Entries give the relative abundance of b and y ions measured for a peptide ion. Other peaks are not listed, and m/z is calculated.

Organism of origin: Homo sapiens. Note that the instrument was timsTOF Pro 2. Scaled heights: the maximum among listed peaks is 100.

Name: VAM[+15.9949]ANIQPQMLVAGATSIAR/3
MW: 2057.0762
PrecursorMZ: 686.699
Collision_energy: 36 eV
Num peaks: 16
446.272 81 y(4)
503.228 35 b(5)
545.308 17 y(11)++
547.320 100 y(5)
616.312 35 b(6)
618.357 28 y(6)
675.378 59 y(7)
744.371 31 b(7)
746.416 50 y(8)
841.424 28 b(8)
845.484 33 y(9)
958.568 31 y(10)
969.482 13 b(9)
1100.523 62 b(10)
1213.607 65 b(11)
1314.720 13 y(13)

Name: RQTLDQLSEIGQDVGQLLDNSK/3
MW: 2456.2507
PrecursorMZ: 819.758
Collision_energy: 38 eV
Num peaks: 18
428.238 61 b(7)++
463.215 36 y(4)
576.299 64 y(5)
592.817 40 b(10)++
608.812 76 y(11)++
614.326 99 b(5)
621.328 69 b(11)++
689.383 71 y(6)
742.384 97 b(6)
742.871 100 b(13)++
817.441 66 y(7)
874.463 76 y(8)
1071.543 91 b(9)
1088.558 16 y(10)
1184.627 36 b(10)
1241.648 40 b(11)
1273.638 31 y(12)
1386.722 14 y(13)

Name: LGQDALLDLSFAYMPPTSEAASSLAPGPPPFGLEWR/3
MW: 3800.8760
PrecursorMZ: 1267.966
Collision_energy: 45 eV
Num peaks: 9
626.827 100 y(11)++
826.430 31 b(8)
904.468 13 y(7)
1098.573 64 y(9)
1198.091 57 y(23)++
1252.647 13 y(11)
1323.684 35 y(12)
1407.715 13 b(13)
1538.756 13 b(14)